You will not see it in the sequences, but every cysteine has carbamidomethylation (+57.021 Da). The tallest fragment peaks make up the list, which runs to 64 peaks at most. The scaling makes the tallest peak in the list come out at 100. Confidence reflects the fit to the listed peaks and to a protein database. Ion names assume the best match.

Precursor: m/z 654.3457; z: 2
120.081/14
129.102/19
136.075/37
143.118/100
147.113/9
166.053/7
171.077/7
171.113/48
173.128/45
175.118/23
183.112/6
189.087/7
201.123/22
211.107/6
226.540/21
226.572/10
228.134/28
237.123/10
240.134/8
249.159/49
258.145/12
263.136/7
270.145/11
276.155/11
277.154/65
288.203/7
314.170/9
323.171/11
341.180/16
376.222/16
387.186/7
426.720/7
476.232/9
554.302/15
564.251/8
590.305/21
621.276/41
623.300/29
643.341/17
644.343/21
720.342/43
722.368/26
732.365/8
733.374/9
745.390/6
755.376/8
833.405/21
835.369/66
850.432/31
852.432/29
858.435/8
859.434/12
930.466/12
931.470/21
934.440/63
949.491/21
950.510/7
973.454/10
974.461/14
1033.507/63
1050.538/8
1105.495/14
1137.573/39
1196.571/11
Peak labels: 147.113 y1 +K, 276.155 y2 +E, 476.232 y4 +AE, 623.300 y5 +F, 722.368 y6 +V, 850.432 y7 +Q, 949.491 y8 +V, 1050.538 y9 +T, 1137.573 y10 +S, 171.113 b2 +AV, 258.145 b3 +S, 129.102 y1-H2O, 387.186 y3-H2O, 833.405 y7-NH3, 931.470 y8-H2O, 1033.507 y9-NH3, 240.134 b3-H2O, 341.180 b4-H2O, 143.118 a2, 120.081 imm F
First choice: AVSTVQVFAEEK (99%)
Error: -0.0 ppm; Matched intensity: 37%; Backbone bonds with an ion: 9 of 11; Protein match: histidine kinase (Ferpe_0203, H9UA11); Measured neutral mass: 1306.677 Da

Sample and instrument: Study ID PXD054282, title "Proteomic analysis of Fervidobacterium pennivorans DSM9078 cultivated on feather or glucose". Sample: Fervidobacterium pennivorans DSM 9078. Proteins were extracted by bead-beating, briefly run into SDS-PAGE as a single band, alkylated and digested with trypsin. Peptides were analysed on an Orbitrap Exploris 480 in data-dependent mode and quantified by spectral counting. Sample conditions: strain: DSM 9078; genome: CP003260. Proteolytic enzyme: trypsin. Note that the instrument was Orbitrap Exploris 480.